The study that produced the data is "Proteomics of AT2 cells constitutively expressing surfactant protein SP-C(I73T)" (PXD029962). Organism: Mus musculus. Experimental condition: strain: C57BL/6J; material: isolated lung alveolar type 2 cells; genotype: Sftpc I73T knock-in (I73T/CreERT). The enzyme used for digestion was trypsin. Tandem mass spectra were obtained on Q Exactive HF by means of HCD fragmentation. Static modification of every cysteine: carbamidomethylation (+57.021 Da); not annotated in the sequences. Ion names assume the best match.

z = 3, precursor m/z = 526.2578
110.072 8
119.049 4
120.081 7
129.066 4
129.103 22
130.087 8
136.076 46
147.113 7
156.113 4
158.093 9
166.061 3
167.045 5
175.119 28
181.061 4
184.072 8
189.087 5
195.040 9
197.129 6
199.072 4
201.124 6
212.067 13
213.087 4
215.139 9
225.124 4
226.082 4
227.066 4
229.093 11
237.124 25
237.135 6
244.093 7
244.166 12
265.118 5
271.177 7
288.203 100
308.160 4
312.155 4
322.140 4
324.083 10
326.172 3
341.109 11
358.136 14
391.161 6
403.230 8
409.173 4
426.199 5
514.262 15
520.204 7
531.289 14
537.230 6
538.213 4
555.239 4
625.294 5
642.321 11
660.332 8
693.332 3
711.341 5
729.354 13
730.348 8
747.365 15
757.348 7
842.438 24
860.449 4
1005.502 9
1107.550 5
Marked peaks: no assignments
Interpretation: none found
Measured neutral mass: 1575.752 Da